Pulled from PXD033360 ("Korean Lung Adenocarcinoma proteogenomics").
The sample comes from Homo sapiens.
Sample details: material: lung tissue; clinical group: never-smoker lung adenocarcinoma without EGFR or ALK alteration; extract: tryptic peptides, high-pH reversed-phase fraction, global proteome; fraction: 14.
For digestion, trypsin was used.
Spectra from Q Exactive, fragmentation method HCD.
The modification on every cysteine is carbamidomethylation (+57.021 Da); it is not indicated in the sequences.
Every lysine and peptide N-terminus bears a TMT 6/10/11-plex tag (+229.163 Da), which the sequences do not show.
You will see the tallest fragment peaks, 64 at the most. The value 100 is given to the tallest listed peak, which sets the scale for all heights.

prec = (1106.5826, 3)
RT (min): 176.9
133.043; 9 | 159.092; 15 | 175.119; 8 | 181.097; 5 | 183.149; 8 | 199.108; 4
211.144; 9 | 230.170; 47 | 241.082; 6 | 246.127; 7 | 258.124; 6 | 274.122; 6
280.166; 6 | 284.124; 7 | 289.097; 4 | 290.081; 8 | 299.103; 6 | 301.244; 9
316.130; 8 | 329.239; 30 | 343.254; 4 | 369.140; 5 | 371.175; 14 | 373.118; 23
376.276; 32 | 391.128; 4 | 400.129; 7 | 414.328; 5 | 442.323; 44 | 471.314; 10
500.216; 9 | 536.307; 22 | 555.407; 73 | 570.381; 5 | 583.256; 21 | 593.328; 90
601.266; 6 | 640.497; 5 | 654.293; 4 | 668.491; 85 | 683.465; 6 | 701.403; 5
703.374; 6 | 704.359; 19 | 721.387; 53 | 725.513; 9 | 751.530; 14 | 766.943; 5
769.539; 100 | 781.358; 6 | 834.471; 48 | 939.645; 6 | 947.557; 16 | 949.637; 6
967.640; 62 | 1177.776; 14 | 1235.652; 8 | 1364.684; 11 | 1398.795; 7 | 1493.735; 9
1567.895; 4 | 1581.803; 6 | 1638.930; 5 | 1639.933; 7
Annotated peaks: 376.276 -> y1 +K | 536.307 -> y2 +C | 593.328 -> y3 +G | 721.387 -> y4 +Q | 834.471 -> y5 +I | 947.557 -> y6 +I | 1235.652 -> y8 +QC | 1364.684 -> y9 +E | 1493.735 -> y10 +E | 329.239 -> b1 +V | 442.323 -> b2 +I | 555.407 -> b3 +L | 668.491 -> b4 +I | 769.539 -> b5 +T | 967.640 -> b7 +PT | 1177.776 -> b9 +PL | 1567.895 -> b12 +CET | 1638.930 -> b13 +A | 703.374 -> y4-18 | 704.359 -> y4-17 | 751.530 -> b5-18 | 949.637 -> b7-18 | 301.244 -> a1 | 414.328 -> a2 | 640.497 -> a4 | 939.645 -> a7 | 181.097 -> int(TP-18) | 183.149 -> int(PL-28) | 199.108 -> int(TP) | 211.144 -> int(PL) | 246.127 -> int(LC-28) | 258.124 -> int(AW) | 274.122 -> int(LC) | 289.097 -> int(QC) | 290.081 -> int(CE) | 316.130 -> int(WE) | 371.175 -> int(PLC) | 373.118 -> int(CET-18) | 391.128 -> int(CET) | 500.216 -> int(PLCE) | 601.266 -> int(PLCET) | 133.043 -> imm(C(cam)) | 159.092 -> imm(W) | 230.170 -> cleaved tag | 1639.933 -> b13 M+1
Putative peptide: VILITPTPLCETAWEEQCIIQGCK
Probability: 99%
Modifications: only the fixed ones; Molecular formula: C141[13C]8H243N33[15N]2O43S3; Mass error: -0.5 ppm; Intensity explained: 88%; Bond coverage: 18 of 23; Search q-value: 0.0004; From protein: Isoamyl acetate-hydrolyzing esterase 1 homolog (IAH1, Q2TAA2); Position in protein: 128-151; Protein's organism: Homo sapiens